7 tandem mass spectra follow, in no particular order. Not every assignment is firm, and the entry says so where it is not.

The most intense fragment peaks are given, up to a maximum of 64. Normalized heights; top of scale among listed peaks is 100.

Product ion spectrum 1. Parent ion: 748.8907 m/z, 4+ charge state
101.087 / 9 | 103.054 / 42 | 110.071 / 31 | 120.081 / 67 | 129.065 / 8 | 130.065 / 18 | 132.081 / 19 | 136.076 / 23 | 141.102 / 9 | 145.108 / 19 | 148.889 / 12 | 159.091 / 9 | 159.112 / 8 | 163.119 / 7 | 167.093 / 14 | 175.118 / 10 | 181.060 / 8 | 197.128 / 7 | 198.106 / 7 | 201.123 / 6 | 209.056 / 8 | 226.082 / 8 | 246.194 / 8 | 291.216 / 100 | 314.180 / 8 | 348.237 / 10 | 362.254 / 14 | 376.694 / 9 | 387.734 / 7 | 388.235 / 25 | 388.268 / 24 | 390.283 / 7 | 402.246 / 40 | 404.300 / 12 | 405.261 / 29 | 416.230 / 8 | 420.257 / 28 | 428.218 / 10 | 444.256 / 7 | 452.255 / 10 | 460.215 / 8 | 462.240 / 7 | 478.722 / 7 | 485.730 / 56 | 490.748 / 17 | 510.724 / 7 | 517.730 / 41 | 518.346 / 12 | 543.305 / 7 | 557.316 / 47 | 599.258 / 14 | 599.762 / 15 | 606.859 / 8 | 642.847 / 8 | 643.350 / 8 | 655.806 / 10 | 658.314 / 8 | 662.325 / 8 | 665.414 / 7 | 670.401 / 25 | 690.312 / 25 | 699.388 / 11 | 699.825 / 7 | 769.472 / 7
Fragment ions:
y1 +K[iTRAQ4plex] 291.22
y2 +E 420.26
y3 +H 557.32
y4 +L 670.40
y5 +V 769.47
y9 2+ 642.85
y10 2+ +L 699.39
b6 2+ 460.22
b7 2+ +D 517.73
b8 2+ +Y 599.26
b9 2+ +L 655.81
y2-H2O 402.25
b2-H2O 444.26
b10-H2O 2+ 690.31
imm H 110.07
imm Y 136.08
whole tag 145.11
b8 2+ M+1 599.76
y9 2+ M+1 643.35
Proposed peptide: [iTRAQ4plex]-R[Methyl]M[Oxidation]PC[Carbamidomethyl]AEDYLSVVLNQLC[Carbamidomethyl]VLHEK[iTRAQ4plex]
Probability: 0.40
Not ruled out: [iTRAQ4plex]-RM[Oxidation]PC[Carbamidomethyl]AE[Methyl]DYLSVVLNQLC[Carbamidomethyl]VLHEK[iTRAQ4plex], 0.25; [iTRAQ4plex]-R[Methyl]MP[Oxidation]C[Carbamidomethyl]AEDYLSVVLNQLC[Carbamidomethyl]VLHEK[iTRAQ4plex], 0.20
Source protein: Albumin (ALB, P02768) | Species: Homo sapiens | Precursor neutral mass: 2991.534 Da

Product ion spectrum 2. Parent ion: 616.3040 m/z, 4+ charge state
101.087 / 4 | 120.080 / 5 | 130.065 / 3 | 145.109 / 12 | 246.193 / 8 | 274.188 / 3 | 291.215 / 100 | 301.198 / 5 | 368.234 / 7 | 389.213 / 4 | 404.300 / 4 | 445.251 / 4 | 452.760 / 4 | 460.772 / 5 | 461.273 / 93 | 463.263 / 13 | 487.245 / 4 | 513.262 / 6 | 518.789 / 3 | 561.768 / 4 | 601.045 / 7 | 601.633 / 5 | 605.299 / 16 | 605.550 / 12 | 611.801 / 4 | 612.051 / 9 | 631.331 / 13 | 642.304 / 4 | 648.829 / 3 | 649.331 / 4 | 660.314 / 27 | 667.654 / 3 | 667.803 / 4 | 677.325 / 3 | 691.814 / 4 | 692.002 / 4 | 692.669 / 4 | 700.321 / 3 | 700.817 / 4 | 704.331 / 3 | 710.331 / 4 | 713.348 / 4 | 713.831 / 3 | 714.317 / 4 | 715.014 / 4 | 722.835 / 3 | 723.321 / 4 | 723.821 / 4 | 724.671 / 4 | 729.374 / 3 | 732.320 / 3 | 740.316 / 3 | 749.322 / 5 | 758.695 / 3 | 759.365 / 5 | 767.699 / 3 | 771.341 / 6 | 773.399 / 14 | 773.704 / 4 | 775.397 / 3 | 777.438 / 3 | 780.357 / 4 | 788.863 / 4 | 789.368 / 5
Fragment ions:
y1 +K[iTRAQ4plex] 291.22
y3 +GD 463.26
y4 2+ +K[iTRAQ4plex] 368.23
y5 2+ +W 461.27
y6 2+ +D 518.79
y8 2+ +ME 648.83
y9 2+ +E[Cation:Ca] 732.32
y10 2+ +I 788.86
y12 3+ +LL 601.63
b5 660.31
b6 +L 773.40
y1-NH3 274.19
y3-H2O 445.25
y5-NH3 2+ 452.76
y9-H2O 2+ 723.32
y10-NH3 2+ 780.36
b4-H2O 513.26
b5-H2O 642.30
parent-H2O 4+ 611.80
parent-NH3 4+ 612.05
int. DWK[iTRAQ4plex]G 631.33
whole tag 145.11
y8 2+ M+1 649.33
y9-H2O 2+ M+1 723.82
y10 2+ M+1 789.37
Proposed peptide: [iTRAQ4plex]-MGPTELLIEMEDWK[iTRAQ4plex]GDK[iTRAQ4plex] plus a calcium ion in place of two protons (+37.947 Da), site not determined
Probability: 0.90
Source protein: Fibrinogen beta chain (FGB, P02675) | Species: Homo sapiens | Precursor neutral mass: 2461.187 Da

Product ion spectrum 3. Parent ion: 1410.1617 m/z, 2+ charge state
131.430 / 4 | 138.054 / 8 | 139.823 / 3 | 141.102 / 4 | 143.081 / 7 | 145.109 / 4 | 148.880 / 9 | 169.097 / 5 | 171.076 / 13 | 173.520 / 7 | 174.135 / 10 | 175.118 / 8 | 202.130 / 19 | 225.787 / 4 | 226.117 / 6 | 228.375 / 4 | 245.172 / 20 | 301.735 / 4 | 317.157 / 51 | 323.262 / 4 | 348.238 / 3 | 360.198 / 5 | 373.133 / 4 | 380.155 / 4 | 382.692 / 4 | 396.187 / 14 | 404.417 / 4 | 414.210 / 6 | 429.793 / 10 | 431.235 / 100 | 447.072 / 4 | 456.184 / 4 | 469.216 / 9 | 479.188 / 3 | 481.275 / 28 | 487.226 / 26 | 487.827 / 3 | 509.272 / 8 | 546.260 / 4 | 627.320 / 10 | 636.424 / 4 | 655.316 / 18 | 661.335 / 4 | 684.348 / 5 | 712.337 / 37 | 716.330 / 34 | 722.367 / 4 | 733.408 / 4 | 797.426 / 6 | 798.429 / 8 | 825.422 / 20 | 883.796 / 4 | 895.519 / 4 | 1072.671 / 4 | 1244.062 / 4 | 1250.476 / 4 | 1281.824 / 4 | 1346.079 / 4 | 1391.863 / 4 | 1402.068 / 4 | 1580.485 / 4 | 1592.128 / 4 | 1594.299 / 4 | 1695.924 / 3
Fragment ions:
y1 +R 175.12
y3 +GQ 360.20
y4 +A 431.24
y5 +D 546.26
y7 +P[Oxidation]G 716.33
b1 +[iTRAQ4plex]-G 202.13
b2 +D 317.16
b4 +P[Oxidation]G 487.23
b6 +PA 655.32
b7 +G 712.34
b8 +L 825.42
y4-NH3 414.21
b4-H2O 469.22
a1 174.14
a6 627.32
a8 797.43
int. PA-CO 141.10
int. P[Oxidation]G-CO 143.08
int. PA 169.10
int. P[Oxidation]G 171.08
int. GPA 226.12
int. P[Oxidation]GPAG 396.19
int. P[Oxidation]GPAGL 509.27
whole tag 145.11
Proposed peptide: [iTRAQ4plex]-GDP[Oxidation]GPAGLP[Oxidation]GSQGAP[Oxidation]GTP[Oxidation]GPVGAP[Oxidation]GDAGQR
Probability: 0.30
Precursor neutral mass: 2818.309 Da

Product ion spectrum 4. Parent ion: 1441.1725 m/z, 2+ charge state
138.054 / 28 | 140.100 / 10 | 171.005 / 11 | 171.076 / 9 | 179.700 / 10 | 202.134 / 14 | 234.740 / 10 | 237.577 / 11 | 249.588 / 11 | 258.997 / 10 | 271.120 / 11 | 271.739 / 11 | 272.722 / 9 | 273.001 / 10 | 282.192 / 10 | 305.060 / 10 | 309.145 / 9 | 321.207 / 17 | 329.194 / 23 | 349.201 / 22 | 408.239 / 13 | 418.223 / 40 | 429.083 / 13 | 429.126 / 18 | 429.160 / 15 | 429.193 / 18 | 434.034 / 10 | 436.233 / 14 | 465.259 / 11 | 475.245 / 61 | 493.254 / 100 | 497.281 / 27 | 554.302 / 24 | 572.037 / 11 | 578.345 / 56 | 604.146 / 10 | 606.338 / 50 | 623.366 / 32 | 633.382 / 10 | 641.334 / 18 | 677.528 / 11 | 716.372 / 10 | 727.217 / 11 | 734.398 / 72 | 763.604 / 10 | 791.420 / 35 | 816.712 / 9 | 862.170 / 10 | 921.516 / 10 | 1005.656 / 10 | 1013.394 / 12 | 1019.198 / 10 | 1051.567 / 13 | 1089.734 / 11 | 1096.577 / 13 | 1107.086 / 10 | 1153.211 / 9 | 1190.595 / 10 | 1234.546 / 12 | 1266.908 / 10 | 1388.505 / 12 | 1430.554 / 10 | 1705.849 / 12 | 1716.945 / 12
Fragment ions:
y3 +GPR 329.19
y5 +PA 497.28
y6 +G 554.30
y7 +S 641.33
b1 +[iTRAQ4plex]-G 202.13
b2 +F 349.20
b3 +S 436.23
b4 +G 493.25
b5 +L 606.34
b6 +Q 734.40
b7 +G 791.42
b3-H2O 418.22
b4-H2O 475.25
a2 321.21
a3 408.24
a4 465.26
a5 578.35
int. P[Oxidation]G 171.08
Proposed peptide: [iTRAQ4plex]-GFSGLQGPP[Oxidation]GP[Oxidation]P[Oxidation]GSP[Oxidation]GEQGP[Oxidation]SGASGPAGPR
Probability: 0.10
Not ruled out: [iTRAQ4plex]-GFSGLQGP[Oxidation]P[Oxidation]GP[Oxidation]P[Oxidation]GSP[Oxidation]GEQGPSGASGPAGPR, 0.10; [iTRAQ4plex]-GFSGLQGP[Oxidation]P[Oxidation]GPP[Oxidation]GSP[Oxidation]GEQGP[Oxidation]SGASGPAGPR, 0.10
Precursor neutral mass: 2880.330 Da

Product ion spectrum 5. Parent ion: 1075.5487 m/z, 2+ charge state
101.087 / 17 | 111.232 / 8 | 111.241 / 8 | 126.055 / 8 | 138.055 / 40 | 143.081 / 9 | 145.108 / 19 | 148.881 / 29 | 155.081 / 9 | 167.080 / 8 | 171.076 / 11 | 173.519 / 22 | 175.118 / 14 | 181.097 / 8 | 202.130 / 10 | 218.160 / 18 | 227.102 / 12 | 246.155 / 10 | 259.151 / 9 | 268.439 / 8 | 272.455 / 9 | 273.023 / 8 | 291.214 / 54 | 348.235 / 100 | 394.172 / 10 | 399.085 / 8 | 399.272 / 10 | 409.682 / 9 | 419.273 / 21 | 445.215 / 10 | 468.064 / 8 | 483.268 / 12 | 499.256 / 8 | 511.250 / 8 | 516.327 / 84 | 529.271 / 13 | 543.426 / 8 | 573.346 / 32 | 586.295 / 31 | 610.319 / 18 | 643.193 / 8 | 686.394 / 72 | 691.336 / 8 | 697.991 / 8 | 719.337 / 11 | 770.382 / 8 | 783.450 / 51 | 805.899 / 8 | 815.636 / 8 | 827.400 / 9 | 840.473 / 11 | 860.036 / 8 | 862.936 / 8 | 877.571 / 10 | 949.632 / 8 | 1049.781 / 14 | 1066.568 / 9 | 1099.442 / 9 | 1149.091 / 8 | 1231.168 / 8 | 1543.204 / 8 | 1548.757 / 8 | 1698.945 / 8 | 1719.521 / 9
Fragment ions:
y1 +K[iTRAQ4plex] 291.21
y2 +G 348.24
y3 +A 419.27
y4 +P 516.33
y5 +G 573.35
y6 +P[Oxidation] 686.39
y7 +P 783.45
y8 +G 840.47
y10 +P[Oxidation]P[Oxidation] 1066.57
b1 +[iTRAQ4plex]-T 246.16
b4 +GP[Oxidation]P[Oxidation] 529.27
b5 +G 586.30
b7 +PS 770.38
b8 +G 827.40
a1 218.16
int. GP[Oxidation]-CO 143.08
int. GP 155.08
int. GP[Oxidation] 171.08
int. P[Oxidation]P[Oxidation] 227.10
whole tag 145.11
Proposed peptide: [iTRAQ4plex]-TGP[Oxidation]P[Oxidation]GPSGISGP[Oxidation]P[Oxidation]GPP[Oxidation]GPAGK[iTRAQ4plex]
Probability: 0.70
Precursor neutral mass: 2149.083 Da

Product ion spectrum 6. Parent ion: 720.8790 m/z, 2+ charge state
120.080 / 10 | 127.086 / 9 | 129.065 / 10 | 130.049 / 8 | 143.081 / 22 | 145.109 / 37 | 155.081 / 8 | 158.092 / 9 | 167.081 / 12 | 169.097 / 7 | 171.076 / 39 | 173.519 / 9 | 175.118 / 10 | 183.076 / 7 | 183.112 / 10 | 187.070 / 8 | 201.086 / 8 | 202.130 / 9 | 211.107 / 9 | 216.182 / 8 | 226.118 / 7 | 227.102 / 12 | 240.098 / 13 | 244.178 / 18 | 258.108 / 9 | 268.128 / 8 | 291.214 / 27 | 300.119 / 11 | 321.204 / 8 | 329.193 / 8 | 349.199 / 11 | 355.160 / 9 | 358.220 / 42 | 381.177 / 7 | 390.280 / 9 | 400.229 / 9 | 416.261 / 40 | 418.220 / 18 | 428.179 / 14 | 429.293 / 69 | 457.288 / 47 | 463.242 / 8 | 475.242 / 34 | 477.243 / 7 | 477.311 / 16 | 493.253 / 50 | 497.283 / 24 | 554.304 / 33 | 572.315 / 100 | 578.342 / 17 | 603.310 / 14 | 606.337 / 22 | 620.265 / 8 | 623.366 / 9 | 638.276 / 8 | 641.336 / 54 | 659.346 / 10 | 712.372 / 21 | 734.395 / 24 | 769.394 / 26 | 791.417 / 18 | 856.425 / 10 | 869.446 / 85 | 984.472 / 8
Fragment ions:
y1 +R 175.12
y4 +ALG 416.26
y7 +GGE[Dehydrated] 641.34
y9 +EV 869.45
y10 +D 984.47
b1 +[iTRAQ4plex]-V 244.18
b2 +N 358.22
b3 +V 457.29
b4 +D 572.32
y1-NH3 158.09
b4-H2O 554.30
a1 216.18
a3 429.29
parent-NH3 2+ 712.37
int. E[Dehydrated]A-CO 155.08
int. E[Dehydrated]A 183.08
int. GE[Dehydrated]A 240.10
whole tag 145.11
Proposed peptide: [iTRAQ4plex]-VNVDEVGGE[Dehydrated]ALGR
Probability: 0.65
Not ruled out: [iTRAQ4plex]-VNVDE[Dehydrated]VGGEALGR, 0.20
Source protein: Hemoglobin subunit beta (HBB, P68871) | Species: Homo sapiens | Precursor neutral mass: 1439.743 Da

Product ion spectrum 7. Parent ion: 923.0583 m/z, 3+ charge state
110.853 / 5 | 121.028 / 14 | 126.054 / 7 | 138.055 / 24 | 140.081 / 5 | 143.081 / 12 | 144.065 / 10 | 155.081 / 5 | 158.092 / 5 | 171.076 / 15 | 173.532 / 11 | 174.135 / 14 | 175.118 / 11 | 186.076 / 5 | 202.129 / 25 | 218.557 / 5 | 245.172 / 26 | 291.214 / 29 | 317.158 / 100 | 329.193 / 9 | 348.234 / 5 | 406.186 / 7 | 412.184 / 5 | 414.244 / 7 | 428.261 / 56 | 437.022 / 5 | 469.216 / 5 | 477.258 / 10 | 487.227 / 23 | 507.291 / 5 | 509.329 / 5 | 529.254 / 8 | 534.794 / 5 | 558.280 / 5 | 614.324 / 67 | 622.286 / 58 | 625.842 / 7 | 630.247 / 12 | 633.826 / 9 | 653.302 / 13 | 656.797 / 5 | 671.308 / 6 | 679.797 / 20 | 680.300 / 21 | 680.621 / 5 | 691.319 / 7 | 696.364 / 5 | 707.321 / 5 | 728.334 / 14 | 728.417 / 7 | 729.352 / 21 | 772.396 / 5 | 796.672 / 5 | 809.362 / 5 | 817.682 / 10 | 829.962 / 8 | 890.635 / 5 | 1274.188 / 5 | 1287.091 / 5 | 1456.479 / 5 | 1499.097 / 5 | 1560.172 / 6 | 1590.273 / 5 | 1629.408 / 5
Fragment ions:
y1 +R 175.12
y3 +GP 329.19
y4 +V 428.26
y6 +GE 614.32
y7 +D 729.35
y10 2+ +RGD 529.25
y12 2+ +GE 622.29
y13 2+ +D 679.80
y25 3+ 817.68
b1 +[iTRAQ4plex]-G 202.13
b2 +D 317.16
b4 +P[Oxidation]G 487.23
b6 +PS 671.31
b7 +G 728.33
y1-NH3 158.09
b4-H2O 469.22
b6-H2O 653.30
a1 174.14
int. P[Oxidation]G-CO 143.08
int. GP 155.08
int. P[Oxidation]G 171.08
int. P[Oxidation]GPSG 412.18
y13 2+ M+1 680.30
Proposed peptide: [iTRAQ4plex]-GDP[Oxidation]GPSGP[Oxidation]P[Oxidation]GP[Oxidation]P[Oxidation]GDDGERGDDGEVGPR
Probability: 0.75
Precursor neutral mass: 2766.153 Da

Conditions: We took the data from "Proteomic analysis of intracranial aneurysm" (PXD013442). Sample: Homo sapiens. Cleaved with trypsin. For these measurements the instrument was LTQ Orbitrap and fragmentation was done by HCD.